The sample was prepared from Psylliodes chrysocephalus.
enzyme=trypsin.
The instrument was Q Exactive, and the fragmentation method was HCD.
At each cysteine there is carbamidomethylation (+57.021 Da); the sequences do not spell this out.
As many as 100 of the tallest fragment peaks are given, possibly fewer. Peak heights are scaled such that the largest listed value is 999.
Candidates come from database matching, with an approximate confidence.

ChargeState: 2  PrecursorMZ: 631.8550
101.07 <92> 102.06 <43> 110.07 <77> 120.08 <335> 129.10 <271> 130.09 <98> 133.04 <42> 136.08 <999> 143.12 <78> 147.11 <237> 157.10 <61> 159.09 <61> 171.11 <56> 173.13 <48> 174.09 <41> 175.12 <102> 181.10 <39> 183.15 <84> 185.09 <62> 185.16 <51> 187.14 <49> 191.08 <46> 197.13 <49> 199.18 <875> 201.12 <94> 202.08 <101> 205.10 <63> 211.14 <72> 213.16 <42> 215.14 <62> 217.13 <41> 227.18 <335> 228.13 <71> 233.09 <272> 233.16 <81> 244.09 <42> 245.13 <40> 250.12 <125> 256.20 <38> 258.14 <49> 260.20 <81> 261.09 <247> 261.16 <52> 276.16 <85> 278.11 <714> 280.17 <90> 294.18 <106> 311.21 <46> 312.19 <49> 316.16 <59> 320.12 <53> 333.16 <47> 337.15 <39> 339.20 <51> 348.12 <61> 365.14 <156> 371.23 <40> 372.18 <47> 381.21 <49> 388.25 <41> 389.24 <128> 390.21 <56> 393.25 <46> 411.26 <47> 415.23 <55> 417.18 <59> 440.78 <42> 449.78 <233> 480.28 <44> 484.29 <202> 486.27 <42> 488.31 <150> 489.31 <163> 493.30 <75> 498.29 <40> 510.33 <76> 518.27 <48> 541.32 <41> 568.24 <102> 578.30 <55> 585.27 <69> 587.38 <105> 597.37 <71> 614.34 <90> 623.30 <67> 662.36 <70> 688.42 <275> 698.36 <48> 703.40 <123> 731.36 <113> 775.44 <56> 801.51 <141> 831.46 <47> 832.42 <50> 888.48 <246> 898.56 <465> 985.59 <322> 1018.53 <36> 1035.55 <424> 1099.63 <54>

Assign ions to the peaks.
147.11 y1 +K, 276.16 y2 +E, 389.24 y3 +L, 488.31 y4 +V, 587.38 y5 +V, 688.42 y6 +T, 801.51 y7 +L, 898.56 y8 +P, 449.78 y8^2, 985.59 y9 +S, 493.30 y9^2, 1099.63 y10 +N, 278.11 b2 +YN, 365.14 b3 +S, 129.10 y1-H2O, 130.09 y1-NH3, 258.14 y2-H2O, 371.23 y3-H2O, 440.78 y8-H2O^2, 484.29 y9-H2O^2, 541.32 y10-H2O^2, 261.09 b2-NH3, 348.12 b3-NH3, 250.12 a2, 337.15 a3, 157.10 int SP-CO, 173.13 int TV-CO, 174.09 int NS-CO, 183.15 int PL-CO, 185.09 int SP, 185.16 int VL-CO, 187.14 int LT-CO, 197.13 int LT-H2O, 201.12 int TV, 202.08 int NS, 211.14 int PL, 213.16 int VL, 215.14 int LT, 294.18 int PLT-H2O, 312.19 int PLT, 411.26 int PLTV, 510.33 int PLTVV, 102.06 immonium E, 136.08 immonium Y

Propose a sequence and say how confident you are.
YNSPLTVVLEK (99%)

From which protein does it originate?
Uridine 5'-monophosphate synthase (PSYICH_LOCUS11791, A0A9P0GGE8), residues 425 to 435.

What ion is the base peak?
For m/z 136.08, the assignment is immonium Y: the immonium ion of tyrosine.

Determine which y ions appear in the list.
y1, y2, y3, y4, y5, y6, y7, y8, y9 and y10.

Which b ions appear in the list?
b2 and b3.